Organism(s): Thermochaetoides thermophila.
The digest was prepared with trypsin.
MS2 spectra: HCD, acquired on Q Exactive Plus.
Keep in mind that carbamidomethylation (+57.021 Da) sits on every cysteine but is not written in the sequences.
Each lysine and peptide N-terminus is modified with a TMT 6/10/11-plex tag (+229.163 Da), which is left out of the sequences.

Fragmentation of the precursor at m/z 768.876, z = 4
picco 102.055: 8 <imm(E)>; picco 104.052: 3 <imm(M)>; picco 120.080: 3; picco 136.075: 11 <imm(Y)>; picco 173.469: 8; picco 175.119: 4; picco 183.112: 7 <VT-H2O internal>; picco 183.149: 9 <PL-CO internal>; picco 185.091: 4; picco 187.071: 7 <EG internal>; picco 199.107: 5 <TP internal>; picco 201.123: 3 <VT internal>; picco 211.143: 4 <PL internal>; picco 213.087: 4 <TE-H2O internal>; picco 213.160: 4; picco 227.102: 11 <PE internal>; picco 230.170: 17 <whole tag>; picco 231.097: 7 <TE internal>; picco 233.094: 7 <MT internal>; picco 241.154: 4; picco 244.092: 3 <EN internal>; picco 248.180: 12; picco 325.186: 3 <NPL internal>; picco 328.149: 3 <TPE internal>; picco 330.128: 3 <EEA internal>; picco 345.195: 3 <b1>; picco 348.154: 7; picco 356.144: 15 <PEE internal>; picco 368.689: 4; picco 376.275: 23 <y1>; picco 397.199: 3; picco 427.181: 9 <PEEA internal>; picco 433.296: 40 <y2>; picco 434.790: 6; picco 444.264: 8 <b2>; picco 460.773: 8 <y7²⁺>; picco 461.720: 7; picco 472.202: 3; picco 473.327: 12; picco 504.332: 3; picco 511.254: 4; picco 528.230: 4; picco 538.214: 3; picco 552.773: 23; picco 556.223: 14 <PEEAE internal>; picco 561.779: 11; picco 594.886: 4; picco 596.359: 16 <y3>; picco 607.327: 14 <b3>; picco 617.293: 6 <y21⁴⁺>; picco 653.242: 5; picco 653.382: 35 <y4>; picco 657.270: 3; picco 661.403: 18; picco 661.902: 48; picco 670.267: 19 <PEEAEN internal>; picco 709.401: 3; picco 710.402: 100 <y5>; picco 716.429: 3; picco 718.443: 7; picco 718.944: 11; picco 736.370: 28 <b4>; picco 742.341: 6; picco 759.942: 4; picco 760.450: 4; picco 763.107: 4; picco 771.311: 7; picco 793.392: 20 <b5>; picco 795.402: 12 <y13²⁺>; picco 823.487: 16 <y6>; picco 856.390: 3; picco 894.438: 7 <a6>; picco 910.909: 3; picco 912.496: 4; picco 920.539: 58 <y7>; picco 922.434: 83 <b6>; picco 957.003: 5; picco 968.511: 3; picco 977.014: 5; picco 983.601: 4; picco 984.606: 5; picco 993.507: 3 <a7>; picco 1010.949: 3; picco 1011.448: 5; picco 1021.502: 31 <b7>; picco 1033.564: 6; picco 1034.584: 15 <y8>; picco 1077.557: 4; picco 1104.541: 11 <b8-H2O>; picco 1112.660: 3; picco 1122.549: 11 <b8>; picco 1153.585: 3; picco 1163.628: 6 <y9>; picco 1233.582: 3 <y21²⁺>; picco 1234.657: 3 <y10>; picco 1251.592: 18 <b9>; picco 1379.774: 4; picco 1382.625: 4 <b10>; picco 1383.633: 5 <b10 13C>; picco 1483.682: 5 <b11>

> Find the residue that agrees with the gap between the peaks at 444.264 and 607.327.
A gap of 163.063 fits tyrosine (Y), residue mass 163.063.

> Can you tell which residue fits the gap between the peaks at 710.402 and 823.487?
Observed difference: 113.085. Matching residue: leucine or isoleucine (L/I). Residue mass: 113.084.

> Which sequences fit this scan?
DVYEGEVTEMTPEEAENPLGGYGK (confident)